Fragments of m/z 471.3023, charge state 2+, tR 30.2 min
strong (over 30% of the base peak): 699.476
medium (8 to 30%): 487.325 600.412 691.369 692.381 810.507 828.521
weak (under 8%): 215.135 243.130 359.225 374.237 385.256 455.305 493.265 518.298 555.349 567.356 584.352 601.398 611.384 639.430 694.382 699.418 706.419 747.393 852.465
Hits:
* LEVLLVGAK (confident)
Mods: none
Molecular formula: C44H80N10O12
Theoretical neutral mass: 940.5957 Da
Mass error: -6.0 ppm
Matched intensity: 72%
Cleavages seen: 5 of 8
Peak assignments:
ion	m/z
a2	215.135
b2	243.130
y4	374.237
y5	487.325
y6	600.412
y7	699.476
y8-H2O	810.507
y8	828.521

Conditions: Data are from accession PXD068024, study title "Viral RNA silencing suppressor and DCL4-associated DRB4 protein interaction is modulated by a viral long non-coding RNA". This sample is of Nicotiana benthamiana origin. Recorded for this sample: material: leaf; treatment: TurboID-EYFP-p14 (bait); extract: streptavidin enrichment of biotinylated proteins; dose: 200 µM biotin; time: 40 h post-infiltration plus 6 h biotin; method: timsTOF Pro 2, DDA. Proteins were subjected to digestion with trypsin.